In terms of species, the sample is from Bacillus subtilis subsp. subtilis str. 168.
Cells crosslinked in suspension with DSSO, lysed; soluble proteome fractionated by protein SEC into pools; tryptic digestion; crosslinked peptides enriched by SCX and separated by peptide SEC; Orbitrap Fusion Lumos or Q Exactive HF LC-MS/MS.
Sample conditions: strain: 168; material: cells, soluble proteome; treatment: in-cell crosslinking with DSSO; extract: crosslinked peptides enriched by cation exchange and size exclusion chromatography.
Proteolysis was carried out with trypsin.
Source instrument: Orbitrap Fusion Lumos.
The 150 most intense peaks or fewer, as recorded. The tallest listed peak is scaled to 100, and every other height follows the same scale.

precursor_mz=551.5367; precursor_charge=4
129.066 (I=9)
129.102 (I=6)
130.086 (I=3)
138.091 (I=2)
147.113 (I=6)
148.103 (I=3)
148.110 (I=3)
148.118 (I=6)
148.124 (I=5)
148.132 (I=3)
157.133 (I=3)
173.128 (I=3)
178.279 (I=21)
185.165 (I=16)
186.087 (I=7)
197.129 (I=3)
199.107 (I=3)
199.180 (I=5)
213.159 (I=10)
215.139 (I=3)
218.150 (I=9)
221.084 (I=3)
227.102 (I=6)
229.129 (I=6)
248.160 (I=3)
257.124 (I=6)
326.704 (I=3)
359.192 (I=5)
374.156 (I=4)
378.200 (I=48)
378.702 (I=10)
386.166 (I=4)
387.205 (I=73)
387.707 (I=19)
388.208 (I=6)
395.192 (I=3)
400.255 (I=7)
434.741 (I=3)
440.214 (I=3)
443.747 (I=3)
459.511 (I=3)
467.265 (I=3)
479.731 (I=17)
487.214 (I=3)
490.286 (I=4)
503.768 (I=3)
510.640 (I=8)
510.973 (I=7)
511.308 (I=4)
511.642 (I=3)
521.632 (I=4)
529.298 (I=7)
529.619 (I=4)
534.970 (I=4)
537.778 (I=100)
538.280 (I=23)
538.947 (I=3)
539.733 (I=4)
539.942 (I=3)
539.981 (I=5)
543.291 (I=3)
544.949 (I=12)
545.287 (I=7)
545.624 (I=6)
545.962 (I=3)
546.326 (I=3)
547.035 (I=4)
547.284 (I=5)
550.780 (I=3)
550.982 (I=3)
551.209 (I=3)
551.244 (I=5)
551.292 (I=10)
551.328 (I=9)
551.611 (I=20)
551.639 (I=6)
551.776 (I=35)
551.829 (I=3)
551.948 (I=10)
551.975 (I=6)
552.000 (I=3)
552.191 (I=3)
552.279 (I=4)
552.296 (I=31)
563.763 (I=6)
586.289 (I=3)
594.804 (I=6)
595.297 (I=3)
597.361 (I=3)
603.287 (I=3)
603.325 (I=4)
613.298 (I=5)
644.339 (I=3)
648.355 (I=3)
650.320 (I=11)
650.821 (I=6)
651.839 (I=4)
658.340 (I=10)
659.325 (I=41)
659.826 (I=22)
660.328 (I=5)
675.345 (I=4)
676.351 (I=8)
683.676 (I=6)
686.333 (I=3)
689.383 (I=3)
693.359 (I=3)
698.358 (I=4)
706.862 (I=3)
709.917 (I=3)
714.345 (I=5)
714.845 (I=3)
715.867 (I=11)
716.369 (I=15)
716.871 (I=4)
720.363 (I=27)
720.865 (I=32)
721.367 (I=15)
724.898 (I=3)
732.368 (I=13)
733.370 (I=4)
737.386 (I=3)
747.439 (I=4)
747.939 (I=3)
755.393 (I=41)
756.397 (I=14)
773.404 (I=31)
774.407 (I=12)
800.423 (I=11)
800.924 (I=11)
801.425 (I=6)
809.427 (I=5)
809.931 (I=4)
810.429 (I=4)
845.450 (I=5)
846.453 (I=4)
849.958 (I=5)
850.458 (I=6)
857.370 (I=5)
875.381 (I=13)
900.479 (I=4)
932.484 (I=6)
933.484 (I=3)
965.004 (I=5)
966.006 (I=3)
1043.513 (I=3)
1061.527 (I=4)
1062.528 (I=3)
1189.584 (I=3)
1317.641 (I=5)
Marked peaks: 129.066 b(2), 129.102 y(1)-H2O, 130.086 y(1)-NH3, 147.113 y(1), 186.087 b(3), 199.107 internal-PE-CO, 218.150 y(2), 227.102 internal-PE, 229.129 a(4), 257.124 b(4), 378.200 y(7)-H2O++, 378.702 y(7)-H2O++ M+1, 386.166 b(5), 387.205 y(7)++, 387.707 y(7)++ M+1, 388.208 y(7)++ M+2, 400.255 y(4)-H2O, 434.741 y(8)-H2O++, 443.747 y(8)++, 487.214 b(6), 529.298 y(5)-H2O, 547.035 precursor-H2O++++, 547.284 precursor-NH3++++, 586.289 b(7), 594.804 b(12)++, 650.320 b(13)-H2O++, 650.821 b(13)-H2O++ M+1, 658.340 y(6)-H2O, 659.325 b(13)++, 659.826 b(13)++ M+1, 660.328 b(13)++ M+2, 676.351 y(6), 706.862 b(14)-H2O++, 715.867 b(14)++, 716.369 b(14)++ M+1, 716.871 b(14)++ M+2, 755.393 y(7)-H2O, 756.397 y(7)-H2O M+1, 773.404 y(7), 774.407 y(7) M+1, 800.423 y(14)-H2O++, 800.924 y(14)-H2O++ M+1, 801.425 y(14)-H2O++ M+2, 809.427 y(14)++, 809.931 y(14)++ M+1, 810.429 y(14)++ M+2, 849.958 y(15)-H2O++, 850.458 y(15)-H2O++ M+1, 900.479 y(16)-H2O++, 965.004 y(17)-H2O++, 1317.641 b(13)
Proposed peptides:
- GAGAETVGLRFEELPEETVAK - 99%
Modified residues: none
Formula: C96H155N25O34
Calculated mass: 2202.1168 Da
Precursor error: +0.4 ppm
Intensity explained: 44%
Backbone bonds with an ion: 12 of 20
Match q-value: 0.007
Source protein: Iron-sulfur cluster carrier protein (salA, P50863)
Location: 68-88
Order taken from the database: G1-A2, G8-E12, E16-V19